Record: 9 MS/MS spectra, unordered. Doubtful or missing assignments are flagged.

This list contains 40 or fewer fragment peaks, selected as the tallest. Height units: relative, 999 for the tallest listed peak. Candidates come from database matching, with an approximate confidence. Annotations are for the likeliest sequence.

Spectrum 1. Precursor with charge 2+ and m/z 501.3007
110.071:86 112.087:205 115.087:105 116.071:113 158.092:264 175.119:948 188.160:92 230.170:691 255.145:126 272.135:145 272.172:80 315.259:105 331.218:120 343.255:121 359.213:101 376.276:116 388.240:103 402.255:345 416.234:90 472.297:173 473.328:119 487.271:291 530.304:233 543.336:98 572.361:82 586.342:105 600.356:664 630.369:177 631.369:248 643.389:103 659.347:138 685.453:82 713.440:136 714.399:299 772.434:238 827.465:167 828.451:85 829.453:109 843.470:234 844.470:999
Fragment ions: 175.12 is y1; 530.30 is y5; 659.35 is y6; 343.26 is b1; 472.30 is b2; 543.34 is b3; 600.36 is b4; 713.44 is b5; 158.09 is y1-NH3; 272.14 is y2-NH3; 315.26 is a1; 572.36 is a4; 112.09 is immonium R-NH3; 230.17 is cleaved tag
Potential peptides:
  (tmt)-LEAGLNR: 85%
Mods: a TMT 6/10/11-plex tag on the N-terminus
Observed mass: 1000.587 Da

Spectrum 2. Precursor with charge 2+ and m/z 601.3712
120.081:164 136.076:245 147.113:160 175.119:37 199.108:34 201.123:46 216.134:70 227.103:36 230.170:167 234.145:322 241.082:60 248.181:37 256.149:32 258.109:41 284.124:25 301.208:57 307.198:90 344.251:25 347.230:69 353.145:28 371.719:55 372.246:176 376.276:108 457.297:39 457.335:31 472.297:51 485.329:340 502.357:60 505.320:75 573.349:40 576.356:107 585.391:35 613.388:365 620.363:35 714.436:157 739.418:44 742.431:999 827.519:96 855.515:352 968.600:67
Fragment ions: no ion series assigned
Potential peptides: unknown
Observed mass: 1200.728 Da

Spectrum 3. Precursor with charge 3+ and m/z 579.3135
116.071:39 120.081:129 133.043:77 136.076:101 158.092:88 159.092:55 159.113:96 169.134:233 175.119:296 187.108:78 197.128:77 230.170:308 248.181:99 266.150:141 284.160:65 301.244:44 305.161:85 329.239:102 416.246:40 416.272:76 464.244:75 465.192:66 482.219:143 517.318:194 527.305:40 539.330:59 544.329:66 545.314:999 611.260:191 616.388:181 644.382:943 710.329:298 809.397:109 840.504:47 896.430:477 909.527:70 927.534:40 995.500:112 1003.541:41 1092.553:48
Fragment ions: 175.12 is y1; 482.22 is y3; 611.26 is y4; 710.33 is y5; 809.40 is y6; 896.43 is y7; 995.50 is y8; 1092.55 is y9; 329.24 is b1; 416.27 is b2; 545.31 is b3; 644.38 is b4; 840.50 is b6; 927.53 is b7; 158.09 is y1-NH3; 305.16 is y2-NH3; 465.19 is y3-NH3; 527.31 is b3-H2O; 909.53 is b7-H2O; 301.24 is a1; 517.32 is a3; 616.39 is a4; 159.11 is internal-VS-CO; 169.13 is internal-VP-CO; 187.11 is internal-VS; 197.13 is internal-VP; 266.15 is internal-PVS-H2O; 284.16 is internal-PVS; 120.08 is immonium F; 133.04 is immonium C(cam); 230.17 is cleaved tag
Potential peptides:
  (tmt)-VSEVPVSVVEC(cam)FR: 99%
Mods: a TMT 6/10/11-plex tag on the N-terminus and carbamidomethylation on C11
Organism: Homo sapiens
Observed mass: 1734.919 Da
Termini: one end was not made by the enzyme

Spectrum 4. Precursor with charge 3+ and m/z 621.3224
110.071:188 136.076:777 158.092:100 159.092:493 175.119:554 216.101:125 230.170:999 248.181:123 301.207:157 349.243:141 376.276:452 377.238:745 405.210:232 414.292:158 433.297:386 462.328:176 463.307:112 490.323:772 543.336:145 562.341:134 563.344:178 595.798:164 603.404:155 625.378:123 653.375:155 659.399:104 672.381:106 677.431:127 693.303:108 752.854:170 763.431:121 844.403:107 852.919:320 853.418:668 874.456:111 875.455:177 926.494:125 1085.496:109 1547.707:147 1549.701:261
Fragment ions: 376.28 is y1; 433.30 is y2; 562.34 is y3; 595.80 is y8^2+; 301.21 is b1; 414.29 is b2; 543.34 is b3; 672.38 is b4; 136.08 is immonium Y; 230.17 is cleaved tag
Potential peptides:
  (tmt)-ALEESNYELEGK(tmt) plus a sodium ion in place of a proton (+21.982 Da), site not determined: 90%
Organism: Homo sapiens
Observed mass: 1860.945 Da

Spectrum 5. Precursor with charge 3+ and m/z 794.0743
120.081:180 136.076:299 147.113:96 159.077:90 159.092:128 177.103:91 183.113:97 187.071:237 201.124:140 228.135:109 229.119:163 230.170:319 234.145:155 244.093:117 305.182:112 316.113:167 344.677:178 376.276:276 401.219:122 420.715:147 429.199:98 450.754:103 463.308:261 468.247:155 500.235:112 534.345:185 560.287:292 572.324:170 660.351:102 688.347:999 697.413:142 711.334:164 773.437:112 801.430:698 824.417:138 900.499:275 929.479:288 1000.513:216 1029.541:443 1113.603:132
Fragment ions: 376.28 is y1; 463.31 is y2; 534.35 is y3; 697.41 is y4; 136.08 is immonium Y; 230.17 is cleaved tag
Potential peptides:
  NSEQIVEVGEELINEYASK(tmt): 60%
Observed mass: 2379.201 Da

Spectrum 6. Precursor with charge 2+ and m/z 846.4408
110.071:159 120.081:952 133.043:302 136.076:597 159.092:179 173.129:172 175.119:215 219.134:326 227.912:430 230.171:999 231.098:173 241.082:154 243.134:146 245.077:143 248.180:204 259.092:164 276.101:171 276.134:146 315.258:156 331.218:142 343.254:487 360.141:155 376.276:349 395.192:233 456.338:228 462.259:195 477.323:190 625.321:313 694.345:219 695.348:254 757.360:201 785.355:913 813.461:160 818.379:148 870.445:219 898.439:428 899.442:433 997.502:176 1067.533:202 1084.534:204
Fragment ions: 219.13 is y2; 331.22 is b1; 462.26 is b2; 625.32 is b3; 785.36 is b4; 898.44 is b5; 997.50 is b6; 1084.53 is b7; 757.36 is a4; 870.45 is a5; 276.13 is internal-AFG; 120.08 is immonium F; 133.04 is immonium C(cam); 136.08 is immonium Y; 230.17 is cleaved tag; 899.44 is b5 isotope
Potential peptides:
  (tmt)-TMYC(cam)IVSAFGLSI via the M+1 peak: 99%
Mods: a TMT 6/10/11-plex tag on the N-terminus and carbamidomethylation on C4
Organism: Homo sapiens
Observed mass: 1690.867 Da (M+1 peak)

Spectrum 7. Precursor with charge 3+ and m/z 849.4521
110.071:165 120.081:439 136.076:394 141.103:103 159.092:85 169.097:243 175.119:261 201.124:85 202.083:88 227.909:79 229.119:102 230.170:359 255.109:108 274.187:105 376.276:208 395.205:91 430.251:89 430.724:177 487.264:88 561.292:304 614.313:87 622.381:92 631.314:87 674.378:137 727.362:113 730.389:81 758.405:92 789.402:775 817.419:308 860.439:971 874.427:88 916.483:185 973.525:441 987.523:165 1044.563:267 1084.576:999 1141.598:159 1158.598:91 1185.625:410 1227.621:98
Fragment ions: 175.12 is y1; 274.19 is y2; 631.31 is y5; 730.39 is y6; 817.42 is y7; 916.48 is y8; 987.52 is y9; 430.25 is b2; 561.29 is b3; 674.38 is b4; 789.40 is b5; 860.44 is b6; 973.53 is b7; 1044.56 is b8; 1158.60 is b9; 1227.62 is b10-H2O; 201.12 is internal-VT; 202.08 is internal-NS; 229.12 is internal-ID; 230.17 is cleaved tag
Potential peptides:
  (tmt)-AEMIDALANSVTP(ox)AVSVNNEVR via the M+1 peak: 90%
Mods: a TMT 6/10/11-plex tag on the N-terminus and oxidation on P13
Organism: Homo sapiens
Observed mass: 2545.334 Da (M+1 peak)

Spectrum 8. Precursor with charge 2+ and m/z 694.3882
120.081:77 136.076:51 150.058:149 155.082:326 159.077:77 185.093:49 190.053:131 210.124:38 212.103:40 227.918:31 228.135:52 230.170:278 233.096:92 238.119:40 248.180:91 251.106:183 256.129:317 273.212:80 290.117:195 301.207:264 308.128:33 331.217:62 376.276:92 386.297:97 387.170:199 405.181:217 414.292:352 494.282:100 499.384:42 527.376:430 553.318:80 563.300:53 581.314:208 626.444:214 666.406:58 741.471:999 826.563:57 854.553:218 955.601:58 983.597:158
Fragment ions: 150.06 is y1; 251.11 is y2; 308.13 is y3; 405.18 is y4; 301.21 is b1; 414.29 is b2; 527.38 is b3; 626.44 is b4; 741.47 is b5; 854.55 is b6; 983.60 is b7; 233.10 is y2-H2O; 290.12 is y3-H2O; 387.17 is y4-H2O; 273.21 is a1; 386.30 is a2; 499.38 is a3; 826.56 is a6; 955.60 is a7; 155.08 is internal-PG; 159.08 is internal-GT; 238.12 is internal-PGT-H2O; 256.13 is internal-PGT; 230.17 is cleaved tag
Potential peptides:
  (tmt)-AILVDLEPGTM: 99%
Mods: a TMT 6/10/11-plex tag on the N-terminus
Observed mass: 1386.762 Da
Termini: one end was not made by the enzyme

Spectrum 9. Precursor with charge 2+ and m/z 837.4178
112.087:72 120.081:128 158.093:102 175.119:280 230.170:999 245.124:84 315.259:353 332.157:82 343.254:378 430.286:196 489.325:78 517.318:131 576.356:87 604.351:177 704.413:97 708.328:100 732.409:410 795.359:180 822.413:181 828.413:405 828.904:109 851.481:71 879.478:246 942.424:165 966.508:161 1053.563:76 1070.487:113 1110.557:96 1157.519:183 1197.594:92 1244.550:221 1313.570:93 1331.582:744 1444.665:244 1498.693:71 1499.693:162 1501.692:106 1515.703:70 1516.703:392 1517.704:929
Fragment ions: 175.12 is y1; 708.33 is y7; 795.36 is y8; 942.42 is y9; 1070.49 is y10; 1157.52 is y11; 1244.55 is y12; 1331.58 is y13; 343.25 is b1; 430.29 is b2; 517.32 is b3; 604.35 is b4; 732.41 is b5; 879.48 is b6; 966.51 is b7; 1110.56 is b9; 1197.59 is b10; 158.09 is y1-NH3; 245.12 is y2-NH3; 332.16 is y3-NH3; 1313.57 is y13-H2O; 315.26 is a1; 489.33 is a3; 576.36 is a4; 704.41 is a5; 851.48 is a6; 828.41 is precursor-H2O^2+; 828.90 is precursor-NH3^2+; 112.09 is immonium R-NH3; 120.08 is immonium F; 230.17 is cleaved tag
Potential peptides:
  (tmt)-LSSSQFSSGSQSSR: 99%
Mods: a TMT 6/10/11-plex tag on the N-terminus
Organism: Homo sapiens
Observed mass: 1672.821 Da
Termini: one end was not made by the enzyme

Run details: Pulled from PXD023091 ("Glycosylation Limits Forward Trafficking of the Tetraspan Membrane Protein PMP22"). The sample was obtained from Homo sapiens. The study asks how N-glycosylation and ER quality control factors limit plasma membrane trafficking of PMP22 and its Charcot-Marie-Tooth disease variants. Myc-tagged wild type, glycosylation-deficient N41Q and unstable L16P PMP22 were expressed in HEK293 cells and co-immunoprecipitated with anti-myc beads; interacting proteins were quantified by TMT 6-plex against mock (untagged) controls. Experimental condition: strain: HEK293; material: cell lysate; treatment: anti-myc co-immunoprecipitation (PMP22 bait); extract: anti-myc immunoprecipitate; method: TMT 6-plex, MudPIT LC-MS/MS. The protease used was trypsin. Method used for fragmentation: HCD.